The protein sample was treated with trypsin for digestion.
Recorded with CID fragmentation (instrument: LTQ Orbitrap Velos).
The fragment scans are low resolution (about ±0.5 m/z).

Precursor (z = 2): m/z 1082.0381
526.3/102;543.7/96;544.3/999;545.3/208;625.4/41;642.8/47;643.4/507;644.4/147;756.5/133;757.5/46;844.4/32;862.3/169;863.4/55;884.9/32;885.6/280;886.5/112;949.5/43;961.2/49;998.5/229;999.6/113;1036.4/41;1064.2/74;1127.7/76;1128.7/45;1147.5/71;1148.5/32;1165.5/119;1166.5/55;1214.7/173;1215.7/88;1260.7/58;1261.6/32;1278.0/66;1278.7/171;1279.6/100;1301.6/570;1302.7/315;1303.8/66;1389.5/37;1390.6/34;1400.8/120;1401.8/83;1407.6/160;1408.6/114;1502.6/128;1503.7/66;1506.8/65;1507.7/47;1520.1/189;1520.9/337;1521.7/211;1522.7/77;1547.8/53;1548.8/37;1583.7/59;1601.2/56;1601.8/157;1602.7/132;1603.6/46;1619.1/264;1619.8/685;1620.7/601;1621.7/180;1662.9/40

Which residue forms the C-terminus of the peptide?
K (lysine).

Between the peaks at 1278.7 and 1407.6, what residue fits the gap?
Difference 128.9, in line with glutamate (E) (residue mass 129.0).

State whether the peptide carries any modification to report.
No reportable modification.

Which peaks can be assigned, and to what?
ion	m/z
y6	544.3
y7	643.4
y8	756.5
y9	885.6
y10	998.5
y11	1127.7
y12	1214.7
y13	1301.6
y14	1400.8
y15	1547.8
y16	1662.9
y18(2+)	961.2
b7	862.3
b8	949.5
b9	1036.4
b10	1165.5
b11	1278.7
b12	1407.6
b13	1520.9
b14	1619.8
y6-18	526.3
y7-18	625.4
b7-18	844.4
b10-18	1147.5
b11-18	1260.7
b14-18	1601.8
y6 13C	545.3
y7 13C	644.4
y8 13C	757.5
b7 13C	863.4
y9 13C	886.5
y10 13C	999.6
y11 13C	1128.7
b10-18 13C	1148.5
b10 13C	1166.5
y12 13C	1215.7
b11 13C	1279.6
y13 13C	1302.7
y14 13C	1401.8
b12 13C	1408.6
b13 13C	1521.7
y15 13C	1548.8
b14-18 13C	1602.7
b14 13C	1620.7

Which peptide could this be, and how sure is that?
IEEEDFVSSEIEIVPAGTAK
Estimated probability: 99%

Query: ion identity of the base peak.
m/z 544.3, ion y6, the last 6 residues (PAGTAK), charge 1+.